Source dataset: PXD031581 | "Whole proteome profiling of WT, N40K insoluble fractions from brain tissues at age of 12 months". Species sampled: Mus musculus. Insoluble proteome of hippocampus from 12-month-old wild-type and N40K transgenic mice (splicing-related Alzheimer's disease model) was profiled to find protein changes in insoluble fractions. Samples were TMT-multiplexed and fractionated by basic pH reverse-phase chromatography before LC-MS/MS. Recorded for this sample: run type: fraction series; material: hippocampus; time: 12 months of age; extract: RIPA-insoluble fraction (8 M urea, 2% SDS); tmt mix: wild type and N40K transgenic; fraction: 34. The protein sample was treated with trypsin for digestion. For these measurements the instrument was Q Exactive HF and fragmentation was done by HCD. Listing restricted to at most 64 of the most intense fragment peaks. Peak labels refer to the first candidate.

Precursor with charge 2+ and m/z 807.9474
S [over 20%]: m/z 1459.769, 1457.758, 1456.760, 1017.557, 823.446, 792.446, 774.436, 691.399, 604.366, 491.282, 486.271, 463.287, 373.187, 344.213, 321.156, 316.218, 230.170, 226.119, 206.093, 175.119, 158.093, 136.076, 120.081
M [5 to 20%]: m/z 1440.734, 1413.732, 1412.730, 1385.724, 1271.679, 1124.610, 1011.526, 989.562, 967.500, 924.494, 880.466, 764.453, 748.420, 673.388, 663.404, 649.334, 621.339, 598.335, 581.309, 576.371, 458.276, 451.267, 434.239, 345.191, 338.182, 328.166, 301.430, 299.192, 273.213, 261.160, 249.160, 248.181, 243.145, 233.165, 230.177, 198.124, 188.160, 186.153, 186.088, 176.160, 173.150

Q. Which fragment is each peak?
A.
- 175.119: y1
- 338.182: y2
- 451.267: y3
- 598.335: y4
- 823.446: y6
- 924.494: y7
- 1011.526: y8
- 1124.610: y9
- 1271.679: y10
- 344.213: b1
- 491.282: b2
- 604.366: b3
- 691.399: b4
- 792.446: b5
- 1017.557: b7
- 158.093: y1-NH3
- 321.156: y2-NH3
- 434.239: y3-NH3
- 581.309: y4-NH3
- 673.388: b4-H2O
- 774.436: b5-H2O
- 316.218: a1
- 463.287: a2
- 576.371: a3
- 663.404: a4
- 764.453: a5
- 989.562: a7
- 198.124: internal PQ-CO
- 226.119: internal PQ
- 233.165: internal FL-CO
- 261.160: internal FL
- 373.187: internal PQF
- 486.271: internal PQFL
- 649.334: internal PQFLY
- 120.081: imm(F)
- 136.076: imm(Y)
- 230.170: tag ion

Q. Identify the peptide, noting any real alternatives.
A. (tmt)-NFLSTPQFLYR - firm